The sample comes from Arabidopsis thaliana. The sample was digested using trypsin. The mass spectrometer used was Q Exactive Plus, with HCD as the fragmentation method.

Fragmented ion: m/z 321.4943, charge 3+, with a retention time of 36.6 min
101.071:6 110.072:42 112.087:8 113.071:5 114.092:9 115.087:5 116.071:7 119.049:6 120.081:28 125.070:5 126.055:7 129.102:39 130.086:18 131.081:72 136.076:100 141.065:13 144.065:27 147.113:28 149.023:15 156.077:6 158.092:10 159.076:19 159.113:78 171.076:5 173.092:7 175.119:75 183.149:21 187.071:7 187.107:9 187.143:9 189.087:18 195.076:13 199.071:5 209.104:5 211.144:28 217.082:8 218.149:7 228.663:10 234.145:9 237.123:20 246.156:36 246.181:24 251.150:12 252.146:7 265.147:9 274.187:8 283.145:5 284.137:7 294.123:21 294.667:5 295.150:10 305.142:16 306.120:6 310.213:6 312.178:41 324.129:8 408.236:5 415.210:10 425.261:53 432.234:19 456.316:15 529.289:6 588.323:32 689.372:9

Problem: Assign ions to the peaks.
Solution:
y1 +R: 175.119
y2 +H: 312.178
y3 +L: 425.261
y4 +Y: 588.323
y4++: 294.667
y5 +T: 689.372
b2 +SA: 159.076
y1-NH3: 158.092
y2-NH3: 295.150
y3-NH3: 408.236
b2-H2O: 141.065
a2: 131.081
int. AD: 187.071
int. DT-CO: 189.087
int. DT-H2O: 199.071
int. DT: 217.082
int. LH: 251.150
immonium H: 110.072
immonium R-NH3: 112.087
immonium Y: 136.076

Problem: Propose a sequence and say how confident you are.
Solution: SADTYLHR (very high, 98%)

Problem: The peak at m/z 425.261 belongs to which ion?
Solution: The peak at m/z 425.261 belongs to y3, i.e. the last 3 residues (LHR), charge 1+.

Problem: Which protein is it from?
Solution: DEAD-box ATP-dependent RNA helicase 56 (RH56, Q9LFN6), residues 368 to 375; number of other genes with the same peptide: 7.

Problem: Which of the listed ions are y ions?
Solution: y1, y2, y3, y4 and y5.

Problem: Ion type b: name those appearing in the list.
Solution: b2.